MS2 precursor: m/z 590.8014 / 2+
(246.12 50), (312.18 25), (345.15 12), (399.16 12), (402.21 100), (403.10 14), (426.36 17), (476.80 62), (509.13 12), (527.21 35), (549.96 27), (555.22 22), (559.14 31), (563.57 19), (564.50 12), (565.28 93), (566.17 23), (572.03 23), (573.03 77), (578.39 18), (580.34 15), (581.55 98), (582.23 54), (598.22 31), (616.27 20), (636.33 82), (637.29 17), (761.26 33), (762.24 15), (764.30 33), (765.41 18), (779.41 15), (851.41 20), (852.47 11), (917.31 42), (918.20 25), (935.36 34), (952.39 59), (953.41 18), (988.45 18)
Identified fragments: y2 246.12, b3-18 312.18, y3 345.15, b4-18 399.16, y4 402.21, y4 M+1 403.10, y8^2 426.36, y9^2 476.80, b5-18 527.21, y5 565.28, y5 M+1 566.17, prec-18^2 581.55, b6-18 598.22, b6 616.27, y6 636.33, y6 M+1 637.29, y7 764.30, y7 M+1 765.41, b7 779.41, y8 851.41, y8 M+1 852.47, b9 935.36, y9 952.39, y9 M+1 953.41, b10-18 988.45
Candidate: EVTSQAYGVAR
Chance of being right: 99%
Next best: none in contention
Chemical formula: C50H81N15O18
Monoisotopic mass: 1179.5884 Da
Intensity explained: 68%
Bond coverage: 8 of 10
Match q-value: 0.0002
Precursor neutral mass: 1179.588 Da
Residues the ladder does not order: E1-V2, A10-R11

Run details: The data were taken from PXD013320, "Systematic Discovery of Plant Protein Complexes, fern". The sample is from Ceratopteris richardii. Experimental condition: run type: fraction series; material: frond extract; extract: native extract, size exclusion chromatography. The peptides result from digestion with trypsin. Instrument | Orbitrap Fusion. Fragment masses are of low resolution, good to about 0.5 m/z.